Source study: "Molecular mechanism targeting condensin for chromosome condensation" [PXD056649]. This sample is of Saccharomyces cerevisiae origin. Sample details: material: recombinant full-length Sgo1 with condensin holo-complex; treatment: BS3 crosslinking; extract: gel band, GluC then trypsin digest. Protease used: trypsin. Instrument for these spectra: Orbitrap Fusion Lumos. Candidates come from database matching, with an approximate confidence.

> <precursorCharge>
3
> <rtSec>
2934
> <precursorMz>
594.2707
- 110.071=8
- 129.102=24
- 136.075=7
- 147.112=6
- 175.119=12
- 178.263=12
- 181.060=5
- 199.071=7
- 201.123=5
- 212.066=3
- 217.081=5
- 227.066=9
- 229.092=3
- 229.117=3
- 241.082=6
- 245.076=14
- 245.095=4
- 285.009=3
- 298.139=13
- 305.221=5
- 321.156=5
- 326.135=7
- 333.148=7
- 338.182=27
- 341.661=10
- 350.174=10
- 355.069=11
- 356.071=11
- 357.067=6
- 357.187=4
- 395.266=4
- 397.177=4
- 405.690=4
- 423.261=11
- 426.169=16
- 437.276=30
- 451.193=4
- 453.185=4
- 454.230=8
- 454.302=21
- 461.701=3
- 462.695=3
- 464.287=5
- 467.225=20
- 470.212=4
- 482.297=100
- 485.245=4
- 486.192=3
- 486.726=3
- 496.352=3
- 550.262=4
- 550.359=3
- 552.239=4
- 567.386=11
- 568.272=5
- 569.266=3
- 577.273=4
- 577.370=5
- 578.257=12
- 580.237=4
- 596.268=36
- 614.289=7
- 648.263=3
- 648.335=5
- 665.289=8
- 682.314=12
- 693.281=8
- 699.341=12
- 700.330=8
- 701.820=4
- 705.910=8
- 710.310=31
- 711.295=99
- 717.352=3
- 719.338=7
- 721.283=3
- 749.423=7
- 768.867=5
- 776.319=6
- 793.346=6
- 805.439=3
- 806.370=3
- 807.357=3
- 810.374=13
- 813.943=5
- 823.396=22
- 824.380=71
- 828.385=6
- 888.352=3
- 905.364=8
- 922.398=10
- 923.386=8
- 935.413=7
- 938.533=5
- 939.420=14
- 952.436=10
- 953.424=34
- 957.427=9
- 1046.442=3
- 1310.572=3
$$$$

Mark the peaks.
{"y1": 175.119, "y2": 338.182, "y3": 467.225, "y4": 596.268, "y5": 711.295, "y6": 824.380, "y7": 953.424, "y11++": 719.338, "y12++": 768.867, "b2": 245.076, "b6": 700.330, "b7": 828.385, "b8": 957.427, "y2-NH3": 321.156, "y4-H2O": 578.257, "y5-H2O": 693.281, "y6-H2O": 806.370, "y6-NH3": 807.357, "y7-H2O": 935.413, "b2-H2O": 227.066, "b3-H2O": 326.135, "b4-H2O": 454.230, "b5-H2O": 568.272, "b6-H2O": 682.314, "b6-H2O++": 341.661, "b7-H2O": 810.374, "b7-H2O++": 405.690, "b8-H2O": 939.420, "b8-H2O++": 470.212, "a2": 217.081, "int. LD-CO": 201.123, "int. NN": 229.092, "int. LD": 229.117, "int. KNN": 357.187, "int. KNNQ": 485.245, "int. NNQE": 486.192, "imm Y": 136.075}

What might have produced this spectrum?
EDVKNNQELDQ(+0.98)EYR
Conf.: firm, 99%
Other contenders: none

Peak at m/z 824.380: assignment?
At m/z 824.380: y6, corresponding to the last 6 residues (LDQEYR), charge 1+.